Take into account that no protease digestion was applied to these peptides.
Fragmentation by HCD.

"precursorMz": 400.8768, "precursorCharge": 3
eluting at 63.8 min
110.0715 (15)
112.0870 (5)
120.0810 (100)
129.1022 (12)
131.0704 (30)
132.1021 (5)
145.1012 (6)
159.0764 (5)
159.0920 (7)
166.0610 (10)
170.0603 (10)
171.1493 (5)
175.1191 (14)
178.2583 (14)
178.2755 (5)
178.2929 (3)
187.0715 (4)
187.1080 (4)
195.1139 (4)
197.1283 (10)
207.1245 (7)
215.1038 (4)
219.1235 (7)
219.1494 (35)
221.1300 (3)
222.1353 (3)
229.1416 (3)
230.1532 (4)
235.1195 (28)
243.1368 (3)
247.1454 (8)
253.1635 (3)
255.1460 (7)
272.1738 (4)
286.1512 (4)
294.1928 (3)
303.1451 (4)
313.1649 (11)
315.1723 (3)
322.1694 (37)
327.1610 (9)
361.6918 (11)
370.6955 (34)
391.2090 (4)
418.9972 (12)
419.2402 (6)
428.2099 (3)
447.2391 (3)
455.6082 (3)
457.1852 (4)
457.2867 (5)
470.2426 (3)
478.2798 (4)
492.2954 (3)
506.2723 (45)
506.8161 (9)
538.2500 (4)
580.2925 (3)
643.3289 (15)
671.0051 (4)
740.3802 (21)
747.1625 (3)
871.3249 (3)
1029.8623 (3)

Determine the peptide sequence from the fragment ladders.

The precursor, m/z 400.8768 with charge state 3+, has neutral mass 1199.609 Da.

y ladder (C-terminus first), start = water + proton (19.018):
y1 175.1191: +156.1013 = R
y2 272.1738: +97.0547 = P
y3 419.2402: +147.0664 = F
y4 506.2723: +87.0321 = S
y5 643.3289: +137.0566 = H
y6 740.3802: +97.0513 = P
From the last y ion to the intact peptide (MH+): 460.24 = a stretch of undetermined residues

So far the sequence reads [460.24]PHSFPR, with masses in place of the unread parts.

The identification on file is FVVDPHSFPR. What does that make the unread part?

460.24 Da is FVVD, whose residues add up to 460.232.
Calculated mass 1199.609 Da; observed 1199.609 Da.

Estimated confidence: firm, 99%
Annotation: 110.0715 H immonium; 112.0870 R-NH3 immonium; 120.0810 F immonium; 175.1191 y(1); 187.1080 int. VD-CO; 207.1245 int. PH-CO; 215.1038 int. VD; 219.1494 a(2); 235.1195 int. PH; 247.1454 b(2); 255.1460 y(2)-NH3; 272.1738 y(2); 313.1649 y(5)-H2O(2+); 322.1694 y(5)(2+); 361.6918 y(6)-H2O(2+); 370.6955 y(6)(2+); 419.2402 y(3); 428.2099 y(7)(2+); 506.2723 y(4); 643.3289 y(5); 740.3802 y(6)